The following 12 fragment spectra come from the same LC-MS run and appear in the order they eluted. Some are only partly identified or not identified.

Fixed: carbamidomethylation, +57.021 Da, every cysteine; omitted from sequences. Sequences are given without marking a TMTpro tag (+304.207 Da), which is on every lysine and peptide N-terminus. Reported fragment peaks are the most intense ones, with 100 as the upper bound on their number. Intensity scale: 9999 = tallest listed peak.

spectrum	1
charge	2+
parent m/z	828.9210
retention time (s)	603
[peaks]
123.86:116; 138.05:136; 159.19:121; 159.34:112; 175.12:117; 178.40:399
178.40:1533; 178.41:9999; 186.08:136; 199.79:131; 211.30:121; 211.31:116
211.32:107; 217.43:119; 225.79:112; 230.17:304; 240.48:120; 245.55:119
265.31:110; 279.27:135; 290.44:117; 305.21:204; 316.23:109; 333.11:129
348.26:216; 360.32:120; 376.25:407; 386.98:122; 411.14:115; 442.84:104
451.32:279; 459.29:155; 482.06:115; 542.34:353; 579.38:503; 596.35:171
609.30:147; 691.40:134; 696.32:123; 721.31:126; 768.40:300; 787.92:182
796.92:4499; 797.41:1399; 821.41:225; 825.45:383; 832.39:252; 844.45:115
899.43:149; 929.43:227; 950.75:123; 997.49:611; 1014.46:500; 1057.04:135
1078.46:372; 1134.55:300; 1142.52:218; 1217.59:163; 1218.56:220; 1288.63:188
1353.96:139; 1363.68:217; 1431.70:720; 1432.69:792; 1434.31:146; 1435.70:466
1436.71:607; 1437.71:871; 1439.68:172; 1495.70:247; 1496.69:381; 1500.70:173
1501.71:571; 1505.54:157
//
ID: AM[+15.9949]HGDMDQK
Match probability: 75%
Also possible: none of these, 25%
Peak labels: 451.32 [y1], 579.38 [y2], 825.45 [y4], 997.49 [y6], 1134.55 [y7], 376.25 [b1], 832.39 [b5], 1078.46 [b7], 1217.59 [y8-CH4SO], 459.29 [b2-CH4SO], 596.35 [b3-CH4SO], 768.40 [b5-CH4SO], 899.43 [b6-CH4SO], 1014.46 [b7-CH4SO], 1142.52 [b8-CH4SO], 348.26 [a1], 796.92 [p-CH4SO 2+], 305.21 [tag ion]

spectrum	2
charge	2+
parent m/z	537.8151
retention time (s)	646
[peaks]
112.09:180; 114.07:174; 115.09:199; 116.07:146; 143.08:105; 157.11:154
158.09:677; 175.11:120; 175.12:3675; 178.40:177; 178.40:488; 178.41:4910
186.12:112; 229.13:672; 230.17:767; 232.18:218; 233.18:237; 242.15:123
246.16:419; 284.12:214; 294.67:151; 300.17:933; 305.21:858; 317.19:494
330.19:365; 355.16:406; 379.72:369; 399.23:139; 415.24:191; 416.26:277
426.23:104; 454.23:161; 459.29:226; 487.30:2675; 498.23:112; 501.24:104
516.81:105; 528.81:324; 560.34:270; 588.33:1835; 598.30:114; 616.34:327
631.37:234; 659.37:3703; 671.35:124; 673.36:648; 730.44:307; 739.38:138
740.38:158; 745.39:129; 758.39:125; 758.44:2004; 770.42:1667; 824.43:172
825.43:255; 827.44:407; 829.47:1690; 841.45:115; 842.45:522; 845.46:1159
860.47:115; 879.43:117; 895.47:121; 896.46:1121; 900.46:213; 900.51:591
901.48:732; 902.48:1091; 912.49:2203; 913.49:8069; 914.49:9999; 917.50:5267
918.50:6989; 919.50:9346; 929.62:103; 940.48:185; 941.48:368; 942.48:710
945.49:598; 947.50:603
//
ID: PGEAVAAR
Match probability: 99%
Also possible: none in contention
Peak labels: 175.12 [y1], 246.16 [y2], 317.19 [y3], 416.26 [y4], 487.30 [y5], 616.34 [y6], 673.36 [y7], 459.29 [b2], 588.33 [b3], 659.37 [b4], 758.44 [b5], 829.47 [b6], 900.51 [b7], 157.11 [y1-H2O], 158.09 [y1-NH3], 229.13 [y2-NH3], 300.17 [y3-NH3], 399.23 [y4-NH3], 560.34 [a3], 631.37 [a4], 730.44 [a5], 528.81 [p-H2O 2+], 242.15 [int(AVA)], 112.09 [R-NH3 immonium], 305.21 [tag ion]

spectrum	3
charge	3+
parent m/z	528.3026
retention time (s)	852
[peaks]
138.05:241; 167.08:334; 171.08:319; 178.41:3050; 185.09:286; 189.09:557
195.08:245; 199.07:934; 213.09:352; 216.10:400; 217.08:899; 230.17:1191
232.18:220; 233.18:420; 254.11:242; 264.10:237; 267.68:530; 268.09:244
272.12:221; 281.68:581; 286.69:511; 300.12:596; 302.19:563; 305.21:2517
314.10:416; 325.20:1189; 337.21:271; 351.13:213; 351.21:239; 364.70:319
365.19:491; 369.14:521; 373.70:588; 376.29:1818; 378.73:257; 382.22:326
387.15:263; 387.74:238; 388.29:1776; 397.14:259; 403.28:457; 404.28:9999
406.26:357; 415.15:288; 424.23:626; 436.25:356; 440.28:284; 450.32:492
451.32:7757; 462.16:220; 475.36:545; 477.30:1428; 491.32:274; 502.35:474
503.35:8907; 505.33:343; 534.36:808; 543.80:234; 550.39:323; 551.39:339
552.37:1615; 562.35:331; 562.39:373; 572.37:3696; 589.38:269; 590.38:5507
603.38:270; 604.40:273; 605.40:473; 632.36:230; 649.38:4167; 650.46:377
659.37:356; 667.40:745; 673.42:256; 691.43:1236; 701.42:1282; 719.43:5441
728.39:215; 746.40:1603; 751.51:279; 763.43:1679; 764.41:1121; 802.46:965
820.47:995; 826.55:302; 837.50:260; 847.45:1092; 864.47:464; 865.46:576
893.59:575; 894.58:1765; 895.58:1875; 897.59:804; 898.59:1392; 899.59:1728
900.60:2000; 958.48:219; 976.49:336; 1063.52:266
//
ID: unidentified

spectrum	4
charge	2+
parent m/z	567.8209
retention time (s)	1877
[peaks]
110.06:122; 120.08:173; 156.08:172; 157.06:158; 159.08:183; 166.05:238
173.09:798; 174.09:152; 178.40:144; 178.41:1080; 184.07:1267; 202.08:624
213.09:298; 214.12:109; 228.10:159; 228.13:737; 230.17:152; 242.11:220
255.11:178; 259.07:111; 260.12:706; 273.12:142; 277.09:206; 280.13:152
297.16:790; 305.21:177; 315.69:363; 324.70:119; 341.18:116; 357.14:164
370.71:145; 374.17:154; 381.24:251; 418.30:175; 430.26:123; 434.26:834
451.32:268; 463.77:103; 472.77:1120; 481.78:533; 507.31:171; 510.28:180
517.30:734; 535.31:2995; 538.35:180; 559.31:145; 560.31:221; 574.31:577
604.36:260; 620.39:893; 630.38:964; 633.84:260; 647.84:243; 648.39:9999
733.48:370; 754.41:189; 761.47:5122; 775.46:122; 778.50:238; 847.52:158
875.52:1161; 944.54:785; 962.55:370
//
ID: ETLINSGP
Match probability: 75%
Also possible: none of these, 25%
Peak labels: 173.09 [y2], 260.12 [y3], 374.17 [y4], 434.26 [b1], 535.31 [b2], 648.39 [b3], 761.47 [b4], 875.52 [b5], 962.55 [b6], 242.11 [y3-H2O], 357.14 [y4-NH3], 517.30 [b2-H2O], 630.38 [b3-H2O], 944.54 [b6-H2O], 507.31 [a2], 620.39 [a3], 733.48 [a4], 847.52 [a5], 559.31 [p-NH3 2+], 174.09 [int(NS-CO)], 184.07 [int(NS-H2O)], 202.08 [int(NS)], 228.13 [int(IN)], 305.21 [tag ion]

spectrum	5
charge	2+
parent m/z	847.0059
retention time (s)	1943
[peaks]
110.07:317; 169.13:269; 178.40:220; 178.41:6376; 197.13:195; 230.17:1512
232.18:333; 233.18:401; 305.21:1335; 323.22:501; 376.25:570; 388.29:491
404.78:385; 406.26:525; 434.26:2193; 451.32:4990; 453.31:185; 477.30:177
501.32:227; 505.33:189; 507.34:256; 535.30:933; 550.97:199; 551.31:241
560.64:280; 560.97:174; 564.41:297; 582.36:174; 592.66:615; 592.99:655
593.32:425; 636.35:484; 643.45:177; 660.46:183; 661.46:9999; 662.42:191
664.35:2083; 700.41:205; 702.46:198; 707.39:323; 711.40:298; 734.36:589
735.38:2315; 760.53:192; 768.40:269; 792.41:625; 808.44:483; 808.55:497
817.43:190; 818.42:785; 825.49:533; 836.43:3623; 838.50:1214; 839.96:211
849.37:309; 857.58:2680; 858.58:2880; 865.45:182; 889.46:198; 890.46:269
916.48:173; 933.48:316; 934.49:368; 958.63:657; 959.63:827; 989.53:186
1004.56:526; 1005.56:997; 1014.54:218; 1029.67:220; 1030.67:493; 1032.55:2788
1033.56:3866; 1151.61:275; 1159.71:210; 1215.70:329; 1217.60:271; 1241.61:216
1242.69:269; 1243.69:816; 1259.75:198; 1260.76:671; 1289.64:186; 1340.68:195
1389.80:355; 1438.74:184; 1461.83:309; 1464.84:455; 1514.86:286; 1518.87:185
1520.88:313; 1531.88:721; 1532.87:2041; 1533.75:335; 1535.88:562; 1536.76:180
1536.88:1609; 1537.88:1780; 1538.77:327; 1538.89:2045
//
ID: ETEATPVPIK
Match probability: 99%
Also possible: none in contention
Peak labels: 451.32 [y1], 564.41 [y2], 661.46 [y3], 760.53 [y4], 857.58 [y5], 958.63 [y6], 1029.67 [y7], 1259.75 [y9], 434.26 [b1], 535.30 [b2], 664.35 [b3], 735.38 [b4], 836.43 [b5], 933.48 [b6], 1032.55 [b7], 1242.69 [b9], 643.45 [y3-H2O], 818.42 [b5-H2O], 1014.54 [b7-H2O], 406.26 [a1], 636.35 [a3], 707.39 [a4], 808.44 [a5], 1004.56 [a7], 169.13 [int(PV-CO)], 197.13 [int(PV)], 305.21 [tag ion], 858.58 [y5 M+1], 934.49 [b6 M+1]

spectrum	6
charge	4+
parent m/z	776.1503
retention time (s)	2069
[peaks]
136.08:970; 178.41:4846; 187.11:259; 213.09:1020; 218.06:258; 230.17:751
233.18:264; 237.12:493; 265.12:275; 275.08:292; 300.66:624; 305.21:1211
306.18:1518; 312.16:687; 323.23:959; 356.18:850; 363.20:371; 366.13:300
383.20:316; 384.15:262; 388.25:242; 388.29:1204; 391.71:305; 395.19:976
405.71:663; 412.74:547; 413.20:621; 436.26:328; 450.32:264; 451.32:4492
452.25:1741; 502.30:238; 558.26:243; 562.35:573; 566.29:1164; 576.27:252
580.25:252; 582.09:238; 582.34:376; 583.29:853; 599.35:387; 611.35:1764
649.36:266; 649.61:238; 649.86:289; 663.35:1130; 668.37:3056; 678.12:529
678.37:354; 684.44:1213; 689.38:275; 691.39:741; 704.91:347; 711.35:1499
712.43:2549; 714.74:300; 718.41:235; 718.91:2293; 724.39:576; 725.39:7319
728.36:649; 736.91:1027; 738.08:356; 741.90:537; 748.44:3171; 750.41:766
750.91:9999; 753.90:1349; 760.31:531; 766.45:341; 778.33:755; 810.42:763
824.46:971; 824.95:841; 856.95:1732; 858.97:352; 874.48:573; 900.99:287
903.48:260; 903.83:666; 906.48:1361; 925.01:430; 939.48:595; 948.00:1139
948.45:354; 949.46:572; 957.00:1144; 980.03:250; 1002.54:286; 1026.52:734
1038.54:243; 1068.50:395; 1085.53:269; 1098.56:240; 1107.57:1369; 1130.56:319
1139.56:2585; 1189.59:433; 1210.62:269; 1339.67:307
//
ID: M[+15.9949]MQVEEKPDVTYSDVGGCK
Match probability: 70%
Also possible: MM[+15.9949]QVEEKPDVTYSDVGGCK, 25%
These differ only in where the modification sits.
Peak labels (top candidate): 451.32 [y1], 611.35 [y2], 306.18 [y2 2+], 668.37 [y3], 725.39 [y4], 363.20 [y4 2+], 824.46 [y5], 412.74 [y5 2+], 939.48 [y6], 1026.52 [y7], 1189.59 [y8], 452.25 [b1], 583.29 [b2], 711.35 [b3], 810.42 [b4], 1068.50 [b6], 750.91 [b7 2+], 856.95 [b9 2+], 906.48 [b10 2+], 957.00 [b11 2+], 1038.54 [b12 2+], 1139.56 [b14 2+], 741.90 [b7-H2O 2+], 948.00 [b11-H2O 2+], 1130.56 [b14-H2O 2+], 213.09 [int(PD)], 218.06 [int(GC)], 237.12 [int(TY-CO)], 265.12 [int(TY)], 275.08 [int(GGC)], 312.16 [int(PDV)], 366.13 [int(YSD)], 413.20 [int(PDVT)], 562.35 [int(EK)], 576.27 [int(PDVTY)], 691.39 [int(EEK)], 136.08 [Y immonium], 305.21 [tag ion]

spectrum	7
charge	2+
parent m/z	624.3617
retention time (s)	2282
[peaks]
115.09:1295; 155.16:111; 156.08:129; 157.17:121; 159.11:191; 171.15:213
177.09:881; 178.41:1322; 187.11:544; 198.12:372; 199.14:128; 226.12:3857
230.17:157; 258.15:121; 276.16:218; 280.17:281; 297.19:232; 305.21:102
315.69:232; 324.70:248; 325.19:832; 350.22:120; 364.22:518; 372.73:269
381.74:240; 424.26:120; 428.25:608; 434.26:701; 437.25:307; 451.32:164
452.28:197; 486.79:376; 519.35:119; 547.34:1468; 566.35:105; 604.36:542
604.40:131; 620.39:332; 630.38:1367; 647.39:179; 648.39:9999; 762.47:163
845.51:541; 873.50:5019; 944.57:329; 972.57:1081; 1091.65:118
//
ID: ELTPQVVSA
Match probability: 99%
Also possible: none in contention
Peak labels: 177.09 [y2], 276.16 [y3], 434.26 [b1], 547.34 [b2], 648.39 [b3], 873.50 [b5], 972.57 [b6], 258.15 [y3-H2O], 630.38 [b3-H2O], 519.35 [a2], 620.39 [a3], 845.51 [a5], 944.57 [a6], 159.11 [int(VS-CO)], 171.15 [int(VV-CO)], 187.11 [int(VS)], 198.12 [int(PQ-CO)], 199.14 [int(VV)], 226.12 [int(PQ)], 325.19 [int(PQV)], 424.26 [int(PQVV)], 305.21 [tag ion]

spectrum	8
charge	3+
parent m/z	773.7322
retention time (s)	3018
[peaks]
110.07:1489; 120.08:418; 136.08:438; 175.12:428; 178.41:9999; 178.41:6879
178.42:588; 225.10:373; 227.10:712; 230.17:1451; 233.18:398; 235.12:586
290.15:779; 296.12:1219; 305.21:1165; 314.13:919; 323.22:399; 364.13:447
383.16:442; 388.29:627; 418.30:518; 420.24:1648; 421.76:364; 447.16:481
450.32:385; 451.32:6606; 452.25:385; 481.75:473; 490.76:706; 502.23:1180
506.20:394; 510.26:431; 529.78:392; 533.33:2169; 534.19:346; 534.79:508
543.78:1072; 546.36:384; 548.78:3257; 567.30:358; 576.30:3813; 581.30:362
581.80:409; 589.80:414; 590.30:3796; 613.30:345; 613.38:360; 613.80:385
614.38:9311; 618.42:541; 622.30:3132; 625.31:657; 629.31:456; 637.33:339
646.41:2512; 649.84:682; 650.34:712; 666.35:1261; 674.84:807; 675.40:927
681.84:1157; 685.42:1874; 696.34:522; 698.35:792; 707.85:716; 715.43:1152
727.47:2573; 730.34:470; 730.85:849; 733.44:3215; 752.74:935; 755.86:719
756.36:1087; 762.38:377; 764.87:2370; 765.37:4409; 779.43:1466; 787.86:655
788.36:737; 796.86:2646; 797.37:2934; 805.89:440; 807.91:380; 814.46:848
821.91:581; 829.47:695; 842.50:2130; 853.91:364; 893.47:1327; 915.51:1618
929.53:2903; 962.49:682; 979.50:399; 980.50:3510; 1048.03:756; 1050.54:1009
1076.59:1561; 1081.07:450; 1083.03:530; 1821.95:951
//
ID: DLISHD[-18.0106]EM[+15.9949]FSDIYK
Match probability: 55%
Also possible: DLISHDE[-18.0106]M[+15.9949]FSDIYK, 35%
These differ only in where the modification sits.
Peak labels (top candidate): 451.32 [y1], 614.38 [y2], 727.47 [y3], 842.50 [y4], 929.53 [y5], 1076.59 [y6], 420.24 [b1], 533.33 [b2], 646.41 [b3], 733.44 [b4], 548.78 [b7 2+], 622.30 [b8 2+], 796.86 [b11 2+], 715.43 [b4-H2O], 613.30 [b8-H2O 2+], 730.34 [b10-H2O 2+], 787.86 [b11-H2O 2+], 618.42 [a3], 364.13 [int(HD[-18.0106]E)], 110.07 [H immonium], 120.08 [F immonium], 136.08 [Y immonium], 305.21 [tag ion], 613.80 [b8-H2O 2+ M+1], 788.36 [b11-H2O 2+ M+1], 797.37 [b11 2+ M+1]

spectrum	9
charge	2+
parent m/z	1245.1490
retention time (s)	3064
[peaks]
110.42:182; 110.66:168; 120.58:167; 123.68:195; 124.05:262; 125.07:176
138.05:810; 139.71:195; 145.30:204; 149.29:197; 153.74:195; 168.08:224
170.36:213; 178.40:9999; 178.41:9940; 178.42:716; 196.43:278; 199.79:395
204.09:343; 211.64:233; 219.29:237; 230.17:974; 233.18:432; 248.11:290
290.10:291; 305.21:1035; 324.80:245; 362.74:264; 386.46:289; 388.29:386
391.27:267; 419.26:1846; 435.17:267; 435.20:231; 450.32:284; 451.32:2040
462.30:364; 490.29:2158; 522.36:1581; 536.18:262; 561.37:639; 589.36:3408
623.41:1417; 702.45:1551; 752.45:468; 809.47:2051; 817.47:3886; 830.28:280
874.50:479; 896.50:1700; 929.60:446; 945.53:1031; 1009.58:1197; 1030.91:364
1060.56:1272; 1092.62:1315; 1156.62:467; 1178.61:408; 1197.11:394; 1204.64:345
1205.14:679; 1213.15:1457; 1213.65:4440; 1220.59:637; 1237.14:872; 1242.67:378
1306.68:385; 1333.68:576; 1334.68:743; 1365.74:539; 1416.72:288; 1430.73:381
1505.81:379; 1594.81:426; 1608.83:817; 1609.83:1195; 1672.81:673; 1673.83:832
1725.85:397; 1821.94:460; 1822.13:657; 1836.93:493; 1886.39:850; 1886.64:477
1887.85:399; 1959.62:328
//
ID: NAVLDGADCIM[+15.9949]LSGETAK
Match probability: 99%
Also possible: none in contention
Peak labels: 451.32 [y1], 522.36 [y2], 623.41 [y3], 752.45 [y4], 809.47 [y5], 896.50 [y6], 1009.58 [y7], 1156.62 [y8], 1672.81 [y13], 419.26 [b1], 490.29 [b2], 589.36 [b3], 702.45 [b4], 817.47 [b5], 874.50 [b6], 945.53 [b7], 1060.56 [b8], 1220.59 [b9], 1333.68 [b10], 1092.62 [y8-CH4SO], 1365.74 [y10-CH4SO], 1608.83 [y13-CH4SO], 1836.93 [y15-CH4SO], 1416.72 [b11-CH4SO], 391.27 [a1], 462.30 [a2], 561.37 [a3], 1213.15 [p-CH4SO 2+], 536.18 [int(DCIM[+15.9949])], 305.21 [tag ion], 1334.68 [b10 M+1], 1609.83 [y13-CH4SO M+1], 1673.83 [y13 M+1]

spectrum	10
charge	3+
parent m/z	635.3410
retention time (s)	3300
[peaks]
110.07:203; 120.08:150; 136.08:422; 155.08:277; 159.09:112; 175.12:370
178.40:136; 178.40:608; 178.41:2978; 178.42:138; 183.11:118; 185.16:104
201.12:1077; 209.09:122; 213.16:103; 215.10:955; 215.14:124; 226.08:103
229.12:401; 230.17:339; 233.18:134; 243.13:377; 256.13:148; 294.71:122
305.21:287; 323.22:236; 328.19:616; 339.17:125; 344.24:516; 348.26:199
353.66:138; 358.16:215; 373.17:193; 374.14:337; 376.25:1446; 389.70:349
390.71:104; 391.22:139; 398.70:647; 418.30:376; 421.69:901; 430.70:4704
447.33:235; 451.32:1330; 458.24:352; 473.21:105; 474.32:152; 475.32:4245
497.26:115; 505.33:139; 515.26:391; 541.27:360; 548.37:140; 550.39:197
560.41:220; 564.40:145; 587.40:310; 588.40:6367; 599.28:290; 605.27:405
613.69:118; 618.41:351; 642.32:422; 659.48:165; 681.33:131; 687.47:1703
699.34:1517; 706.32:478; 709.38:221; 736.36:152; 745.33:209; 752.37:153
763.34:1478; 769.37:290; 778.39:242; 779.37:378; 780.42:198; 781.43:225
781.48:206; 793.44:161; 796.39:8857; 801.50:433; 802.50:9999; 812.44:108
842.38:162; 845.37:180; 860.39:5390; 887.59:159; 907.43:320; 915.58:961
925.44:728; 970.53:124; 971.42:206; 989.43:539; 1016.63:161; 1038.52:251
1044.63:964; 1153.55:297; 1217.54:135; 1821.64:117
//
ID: AVLVDLEPGTM[+15.9949]D[-18.0106]SVR
Match probability: 50%
Also possible: AVLVDLEPGTM[+15.9949]DS[-18.0106]VR, 40%; none of these, 10%
These differ only in where the modification sits.
Peak labels (top candidate): 175.12 [y1], 458.24 [y4], 605.27 [y5], 706.32 [y6], 353.66 [y6 2+], 763.34 [y7], 860.39 [y8], 430.70 [y8 2+], 989.43 [y9], 1217.54 [y11], 376.25 [b1], 475.32 [b2], 588.40 [b3], 687.47 [b4], 802.50 [b5], 915.58 [b6], 1044.63 [b7], 541.27 [y5-CH4SO], 642.32 [y6-CH4SO], 699.34 [y7-CH4SO], 745.33 [y7-H2O], 373.17 [y7-H2O 2+], 796.39 [y8-CH4SO], 842.38 [y8-H2O], 398.70 [y8-CH4SO 2+], 421.69 [y8-H2O 2+], 925.44 [y9-CH4SO], 971.42 [y9-H2O], 1038.52 [y10-CH4SO], 1153.55 [y11-CH4SO], 348.26 [a1], 447.33 [a2], 560.41 [a3], 659.48 [a4], 887.59 [a6], 1016.63 [a7], 155.08 [int(PG)], 185.16 [int(VL-CO)], 201.12 [int(DL-CO)], 213.16 [int(VL)], 215.10 [int(VD)], 215.14 [int(LE-CO)], 229.12 [int(DL)], 243.13 [int(LE)], 256.13 [int(PGT)], 328.19 [int(LVD)], 358.16 [int(DLE)], 305.21 [tag ion]

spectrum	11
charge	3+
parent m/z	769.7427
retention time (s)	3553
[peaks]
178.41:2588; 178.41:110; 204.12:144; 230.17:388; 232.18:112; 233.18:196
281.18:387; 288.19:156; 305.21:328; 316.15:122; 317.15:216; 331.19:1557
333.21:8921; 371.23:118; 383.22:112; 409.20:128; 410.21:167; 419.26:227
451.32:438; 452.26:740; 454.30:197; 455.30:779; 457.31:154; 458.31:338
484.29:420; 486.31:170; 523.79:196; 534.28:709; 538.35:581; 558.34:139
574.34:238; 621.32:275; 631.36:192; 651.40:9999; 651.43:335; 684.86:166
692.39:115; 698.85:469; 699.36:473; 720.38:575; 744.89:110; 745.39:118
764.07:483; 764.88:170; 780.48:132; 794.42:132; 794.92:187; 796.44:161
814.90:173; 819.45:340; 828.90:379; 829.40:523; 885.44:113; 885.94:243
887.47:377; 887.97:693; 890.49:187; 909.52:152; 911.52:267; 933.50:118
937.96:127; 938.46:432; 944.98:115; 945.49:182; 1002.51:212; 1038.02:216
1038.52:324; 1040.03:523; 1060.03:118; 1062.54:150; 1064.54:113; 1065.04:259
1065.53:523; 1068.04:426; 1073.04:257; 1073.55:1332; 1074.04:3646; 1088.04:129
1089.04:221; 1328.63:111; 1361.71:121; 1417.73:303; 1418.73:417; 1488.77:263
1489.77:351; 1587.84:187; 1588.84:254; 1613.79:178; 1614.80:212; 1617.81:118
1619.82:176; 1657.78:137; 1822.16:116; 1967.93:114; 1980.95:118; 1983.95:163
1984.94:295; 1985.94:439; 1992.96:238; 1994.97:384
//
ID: NDSVVAGGGAIEMELSK and a sodium ion in place of a proton (+21.982 Da), position not fixed by the fragments
Match probability: 40%
Also possible: none of these, 60%
Peak labels: 451.32 [y1], 538.35 [y2], 651.43 [y3], 780.48 [y4], 911.52 [y5], 1062.54 [y6], 1417.73 [y11], 1488.77 [y12], 744.89 [y12 2+], 1587.84 [y13], 794.42 [y13 2+], 887.47 [y15 2+], 944.98 [y16 2+], 419.26 [b1], 534.28 [b2], 621.32 [b3], 720.38 [b4], 819.45 [b5], 890.49 [b6], 692.39 [a4], 764.07 [p-NH3 3+], 305.21 [tag ion], 745.39 [y12 2+ M+1], 794.92 [y13 2+ M+1], 887.97 [y15 2+ M+1], 945.49 [y16 2+ M+1], 1418.73 [y11 M+1], 1489.77 [y12 M+1], 1588.84 [y13 M+1]

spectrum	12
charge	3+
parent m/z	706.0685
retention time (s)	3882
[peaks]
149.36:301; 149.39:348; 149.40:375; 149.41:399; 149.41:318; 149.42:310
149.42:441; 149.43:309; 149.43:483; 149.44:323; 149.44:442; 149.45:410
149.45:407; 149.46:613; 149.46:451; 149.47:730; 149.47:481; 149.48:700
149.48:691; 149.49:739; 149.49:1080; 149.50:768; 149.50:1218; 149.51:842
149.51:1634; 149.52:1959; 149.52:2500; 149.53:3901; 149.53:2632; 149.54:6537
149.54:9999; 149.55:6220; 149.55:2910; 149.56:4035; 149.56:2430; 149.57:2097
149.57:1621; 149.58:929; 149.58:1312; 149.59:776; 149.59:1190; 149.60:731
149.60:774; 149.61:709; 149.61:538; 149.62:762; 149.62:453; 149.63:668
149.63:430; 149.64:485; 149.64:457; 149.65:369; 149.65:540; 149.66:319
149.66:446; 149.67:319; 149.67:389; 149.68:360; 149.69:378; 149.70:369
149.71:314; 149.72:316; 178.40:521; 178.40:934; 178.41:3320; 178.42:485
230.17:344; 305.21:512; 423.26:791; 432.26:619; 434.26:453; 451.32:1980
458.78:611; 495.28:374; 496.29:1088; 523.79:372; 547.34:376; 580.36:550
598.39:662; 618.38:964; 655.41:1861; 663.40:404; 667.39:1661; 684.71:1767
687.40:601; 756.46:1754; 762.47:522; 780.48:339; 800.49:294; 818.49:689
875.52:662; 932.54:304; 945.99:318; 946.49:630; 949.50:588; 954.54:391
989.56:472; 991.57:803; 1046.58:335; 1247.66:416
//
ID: ELASLGGGGSGGLTGFK
Match probability: 90%
Also possible: none in contention
Peak labels: 451.32 [y1], 598.39 [y2], 655.41 [y3], 756.46 [y4], 434.26 [b1], 547.34 [b2], 618.38 [b3], 818.49 [b5], 875.52 [b6], 932.54 [b7], 989.56 [b8], 1046.58 [b9], 1247.66 [b12], 687.40 [b4-H2O], 800.49 [b5-H2O], 305.21 [tag ion]

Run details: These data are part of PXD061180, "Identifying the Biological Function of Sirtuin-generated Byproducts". Biological source: Homo sapiens. Sample conditions: strain: HCT116; material: cell lysate; extract: soluble fraction after 48-58 °C heat gradient; multiplexed treatments: water control, O-acetyl-ADP-ribose, ADP-ribose, nicotinamide, NAD, AMP (1 mM each). The proteins had been digested by trypsin. The spectra come from Orbitrap Fusion Lumos, and fragmentation was by HCD.